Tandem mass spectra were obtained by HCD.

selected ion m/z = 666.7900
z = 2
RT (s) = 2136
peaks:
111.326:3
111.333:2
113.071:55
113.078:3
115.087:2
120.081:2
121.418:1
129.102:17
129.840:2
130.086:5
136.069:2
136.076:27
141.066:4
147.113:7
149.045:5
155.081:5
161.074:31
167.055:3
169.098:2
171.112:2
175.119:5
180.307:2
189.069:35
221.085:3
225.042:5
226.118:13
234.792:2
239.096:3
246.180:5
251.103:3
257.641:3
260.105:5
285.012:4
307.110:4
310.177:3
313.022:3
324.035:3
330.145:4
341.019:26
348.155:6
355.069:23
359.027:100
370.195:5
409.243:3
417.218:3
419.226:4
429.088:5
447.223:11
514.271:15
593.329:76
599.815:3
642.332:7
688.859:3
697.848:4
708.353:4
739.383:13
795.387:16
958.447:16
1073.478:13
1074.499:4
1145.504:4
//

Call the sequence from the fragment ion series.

The precursor ion (m/z 666.7900, charge 2+) has a neutral mass of 1331.565 Da.

y ladder from the C-terminus, baseline water + proton = 19.018:
y1 147.113: +128.095 = K
y2 246.180: +99.067 = V
y3 409.243: +163.063 = Y
y5 593.329: +184.086 = a gap that may be P + S (this step gives no order)
y6 708.353: +115.024 = D
y7 795.387: +87.034 = S
y8 958.447: +163.060 = Y
y9 1073.478: +115.031 = D
MH+ exceeds the last y ion by 259.09, corresponding to a gap that may be C(+57.02) + V, or M + Q (this step gives no order)

Stepping through the b ions from the N-terminus, beginning from a proton (1.007):
b2 189.069: +188.062 = a gap that may be G + M, or S + T (this step gives no order)
b3 260.105: +71.036 = A

Reading, N- to C-terminus: [gap 188.062]ADYSD[gap 184.086]YVK (unresolved stretches are given as masses).

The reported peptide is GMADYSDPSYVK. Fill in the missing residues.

GM accounts for the 188.062 gap (calc. 188.062).
PS accounts for the 184.086 gap (calc. 184.085).
Its calculated mass is 1331.570 Da, and the precursor gives 1331.565.

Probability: 0.99
Peak identities:
y1: 147.113
y2: 246.180
y3: 409.243
y5: 593.329
y6: 708.353
y7: 795.387
y8: 958.447
y9: 1073.478
b2: 189.069
b3: 260.105
y1-H2O: 129.102
y1-NH3: 130.086
a2: 161.074
internal PSY-H2O: 330.145
internal PSY: 348.155
internal PSYV: 447.223
imm Y: 136.076